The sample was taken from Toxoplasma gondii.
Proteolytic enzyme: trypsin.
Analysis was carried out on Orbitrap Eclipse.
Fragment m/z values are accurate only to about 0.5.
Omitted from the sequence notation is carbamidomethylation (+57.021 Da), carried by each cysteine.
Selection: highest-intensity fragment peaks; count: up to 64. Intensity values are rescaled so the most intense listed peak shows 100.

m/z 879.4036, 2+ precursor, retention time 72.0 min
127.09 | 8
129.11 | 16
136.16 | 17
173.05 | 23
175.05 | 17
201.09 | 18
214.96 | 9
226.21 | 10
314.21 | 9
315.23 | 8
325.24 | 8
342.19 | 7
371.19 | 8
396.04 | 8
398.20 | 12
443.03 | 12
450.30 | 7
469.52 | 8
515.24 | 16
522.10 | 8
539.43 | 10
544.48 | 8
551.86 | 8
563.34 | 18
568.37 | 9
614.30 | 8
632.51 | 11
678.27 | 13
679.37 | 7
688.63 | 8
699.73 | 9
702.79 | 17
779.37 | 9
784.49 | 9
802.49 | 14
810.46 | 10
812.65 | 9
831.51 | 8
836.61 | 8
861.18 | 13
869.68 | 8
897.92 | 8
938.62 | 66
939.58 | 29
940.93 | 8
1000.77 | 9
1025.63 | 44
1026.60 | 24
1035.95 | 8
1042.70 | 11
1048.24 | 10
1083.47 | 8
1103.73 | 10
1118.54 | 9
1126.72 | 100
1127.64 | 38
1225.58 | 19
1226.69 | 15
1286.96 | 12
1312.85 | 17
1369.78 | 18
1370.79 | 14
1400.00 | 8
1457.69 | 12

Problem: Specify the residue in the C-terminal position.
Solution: Arginine, R.

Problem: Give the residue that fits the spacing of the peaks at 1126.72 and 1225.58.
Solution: For a gap of 98.86, the match is valine (V), with residue mass 99.07.

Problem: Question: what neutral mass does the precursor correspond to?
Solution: The expression (m/z − 1.00728) × 2 evaluates to 1756.793 Da.

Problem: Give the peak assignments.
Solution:
- y1+, 175.05
- y4+, 563.34
- y5+, 678.27
- y7+, 938.62
- y8+, 1025.63
- y9+, 1126.72
- y10+, 1225.58
- y11+, 1312.85
- y12+, 1369.78
- b2+, 173.05
- b7+, 632.51
- b4-H2O+, 371.19
- b6-H2O+, 515.24
- b7-H2O+, 614.30
- b9-H2O+, 802.49
- Imm-Y, 136.16
- y5+ isotope, 679.37
- y7+ isotope, 939.58
- y8+ isotope, 1026.60
- y9+ isotope, 1127.64
- y10+ isotope, 1226.69
- y12+ isotope, 1370.79

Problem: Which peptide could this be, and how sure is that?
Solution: {"GDESGSVTSPYDQLFR": "99%"}

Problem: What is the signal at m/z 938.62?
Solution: m/z 938.62 represents y7+, namely the last 7 residues (PYDQLFR), charge 1+.

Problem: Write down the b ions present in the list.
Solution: b2 and b7.

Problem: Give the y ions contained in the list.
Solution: y1, y4, y5, y7, y8, y9, y10, y11 and y12.

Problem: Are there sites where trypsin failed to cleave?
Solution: No, none.